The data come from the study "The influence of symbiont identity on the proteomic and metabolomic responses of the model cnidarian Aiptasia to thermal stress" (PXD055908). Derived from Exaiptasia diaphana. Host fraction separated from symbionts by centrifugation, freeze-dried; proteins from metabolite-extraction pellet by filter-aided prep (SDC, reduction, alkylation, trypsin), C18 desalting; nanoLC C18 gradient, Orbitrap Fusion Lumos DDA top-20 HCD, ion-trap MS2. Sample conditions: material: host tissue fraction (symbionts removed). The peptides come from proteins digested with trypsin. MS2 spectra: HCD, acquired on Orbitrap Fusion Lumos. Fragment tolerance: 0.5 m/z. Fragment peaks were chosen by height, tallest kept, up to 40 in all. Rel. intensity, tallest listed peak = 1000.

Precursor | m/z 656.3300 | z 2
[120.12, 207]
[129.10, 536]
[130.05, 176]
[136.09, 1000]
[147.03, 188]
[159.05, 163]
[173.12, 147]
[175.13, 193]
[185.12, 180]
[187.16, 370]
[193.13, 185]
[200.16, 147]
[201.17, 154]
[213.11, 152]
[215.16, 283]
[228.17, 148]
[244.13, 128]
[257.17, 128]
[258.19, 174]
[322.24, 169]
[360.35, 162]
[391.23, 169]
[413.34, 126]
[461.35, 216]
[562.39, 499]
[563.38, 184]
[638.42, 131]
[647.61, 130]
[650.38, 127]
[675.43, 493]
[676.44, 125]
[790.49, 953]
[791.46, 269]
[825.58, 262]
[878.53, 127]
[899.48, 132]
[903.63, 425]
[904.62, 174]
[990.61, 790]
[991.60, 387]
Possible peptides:
* TGYSLDITTGQR, probability 0.99
PTMs: none
Elemental formula: C55H90N16O21
Mass error: -0.9 ppm
Matched intensity: 61%
Cleavages seen: 9 of 11
Protein: RRM domain-containing protein (A0A913Y457)
Residues: 119-130
Organism: Exaiptasia diaphana
Measured neutral mass: 1310.645 Da
Order taken from the database: T1-G2, G10-Q11
Marked peaks:
- y1, 175.13
- y3, 360.35
- y4, 461.35
- y5, 562.39
- y6, 675.43
- y7, 790.49
- y8, 903.63
- y9, 990.61
- b2, 159.05
- b3, 322.24
- b4-H2O, 391.23
- precursor-H2O^2, 647.61
- imm Y, 136.09
- y5 13C, 563.38
- y6 13C, 676.44
- y7 13C, 791.46
- y8 13C, 904.62
- y9 13C, 991.60